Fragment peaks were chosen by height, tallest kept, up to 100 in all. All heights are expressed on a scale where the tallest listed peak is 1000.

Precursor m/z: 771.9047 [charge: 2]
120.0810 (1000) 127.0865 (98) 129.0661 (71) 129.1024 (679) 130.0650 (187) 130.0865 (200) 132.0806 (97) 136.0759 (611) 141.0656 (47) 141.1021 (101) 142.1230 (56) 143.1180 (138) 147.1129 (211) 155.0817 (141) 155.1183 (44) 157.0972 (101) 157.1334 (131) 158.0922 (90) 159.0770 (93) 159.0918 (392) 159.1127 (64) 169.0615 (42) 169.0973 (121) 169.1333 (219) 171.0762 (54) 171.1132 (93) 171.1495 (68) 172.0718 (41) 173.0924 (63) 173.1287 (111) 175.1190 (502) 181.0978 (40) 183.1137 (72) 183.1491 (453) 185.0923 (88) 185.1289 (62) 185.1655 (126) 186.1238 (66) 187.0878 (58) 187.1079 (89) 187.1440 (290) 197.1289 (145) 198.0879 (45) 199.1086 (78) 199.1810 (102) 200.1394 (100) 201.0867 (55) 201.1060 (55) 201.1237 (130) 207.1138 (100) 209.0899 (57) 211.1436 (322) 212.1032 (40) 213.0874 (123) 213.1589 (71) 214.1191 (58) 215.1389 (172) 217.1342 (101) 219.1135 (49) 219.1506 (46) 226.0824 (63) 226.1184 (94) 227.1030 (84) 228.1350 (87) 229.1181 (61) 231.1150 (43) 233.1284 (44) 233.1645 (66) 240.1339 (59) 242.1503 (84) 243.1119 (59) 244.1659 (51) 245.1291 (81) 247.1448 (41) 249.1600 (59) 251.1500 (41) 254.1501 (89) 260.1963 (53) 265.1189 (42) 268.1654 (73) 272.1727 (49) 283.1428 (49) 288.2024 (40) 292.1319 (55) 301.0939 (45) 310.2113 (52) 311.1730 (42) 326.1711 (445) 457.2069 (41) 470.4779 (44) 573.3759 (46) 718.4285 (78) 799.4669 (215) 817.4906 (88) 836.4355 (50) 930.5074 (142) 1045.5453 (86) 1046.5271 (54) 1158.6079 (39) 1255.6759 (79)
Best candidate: GVMPLDMPESVLVR
Estimated probability: 95%
Precursor mass error: +0.2 ppm; Bonds covered: 8 of 13; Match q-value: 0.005; Observed mass: 1541.795 Da; Termini: one end was not made by the enzyme
Fragment ions: {"175.1190": "y1", "573.3759": "y5", "799.4669": "y7", "930.5074": "y8", "1045.5453": "y9", "1158.6079": "y10", "1255.6759": "y11", "157.0972": "b2", "158.0922": "y1-NH3", "129.1024": "a2"}

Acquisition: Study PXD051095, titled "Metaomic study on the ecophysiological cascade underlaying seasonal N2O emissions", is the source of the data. Experimental condition: organism: wastewater treatment plant microbial community; extract: total protein, tryptic peptides. Protein digestion was performed with trypsin. Spectra were recorded on Q Exactive Plus using HCD fragmentation.